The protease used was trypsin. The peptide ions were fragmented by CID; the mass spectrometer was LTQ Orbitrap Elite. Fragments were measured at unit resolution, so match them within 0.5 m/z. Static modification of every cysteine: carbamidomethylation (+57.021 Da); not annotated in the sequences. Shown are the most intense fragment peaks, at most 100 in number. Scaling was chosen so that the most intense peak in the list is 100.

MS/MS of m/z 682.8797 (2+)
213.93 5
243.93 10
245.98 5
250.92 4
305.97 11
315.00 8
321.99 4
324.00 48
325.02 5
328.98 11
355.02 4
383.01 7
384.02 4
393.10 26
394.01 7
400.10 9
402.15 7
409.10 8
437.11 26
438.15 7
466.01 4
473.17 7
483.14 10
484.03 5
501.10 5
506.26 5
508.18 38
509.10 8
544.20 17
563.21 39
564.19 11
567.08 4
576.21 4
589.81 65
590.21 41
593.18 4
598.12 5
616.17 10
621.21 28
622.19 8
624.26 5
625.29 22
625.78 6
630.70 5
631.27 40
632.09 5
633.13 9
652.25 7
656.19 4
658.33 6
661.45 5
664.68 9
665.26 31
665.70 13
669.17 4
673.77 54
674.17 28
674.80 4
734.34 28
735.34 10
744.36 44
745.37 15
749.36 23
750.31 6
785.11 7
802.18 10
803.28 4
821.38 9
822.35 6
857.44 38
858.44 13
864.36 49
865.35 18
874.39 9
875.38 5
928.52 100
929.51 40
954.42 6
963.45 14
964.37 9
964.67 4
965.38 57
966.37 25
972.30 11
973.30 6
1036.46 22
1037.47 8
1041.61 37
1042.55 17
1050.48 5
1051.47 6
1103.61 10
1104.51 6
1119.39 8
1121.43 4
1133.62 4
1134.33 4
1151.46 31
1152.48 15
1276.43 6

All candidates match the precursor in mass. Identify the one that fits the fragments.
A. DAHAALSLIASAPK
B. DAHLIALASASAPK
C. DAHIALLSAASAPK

C, which is DAHIALLSAASAPK. b and y ions matched to peaks: 13 for A, 17 for B and 21 for C.

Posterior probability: 0.85
Other contenders: DAHIALLSAAGTPK (0.15)
Peak identities, assuming the first: 305.97 b3-H2O; 315.00 y3; 324.00 b3; 402.15 y4; 409.10 a4; 437.11 b4; 438.15 b4 13C; 473.17 y5; 508.18 b5; 509.10 b5 13C; 544.20 y6; 589.81 y12++; 593.18 a6; 621.21 b6; 622.19 b6 13C; 625.29 y13++; 631.27 y7; 632.09 y7 13C; 673.77 prec-H2O++; 734.34 b7; 735.34 b7 13C; 744.36 y8; 745.37 y8 13C; 821.38 b8; 857.44 y9; 858.44 y9 13C; 874.39 b9-H2O; 875.38 b9-H2O 13C; 928.52 y10; 929.51 y10 13C; 963.45 b10; 964.37 b10 13C; 1041.61 y11; 1042.55 y11 13C; 1050.48 b11; 1103.61 b12-H2O; 1104.51 b12-H2O 13C; 1121.43 b12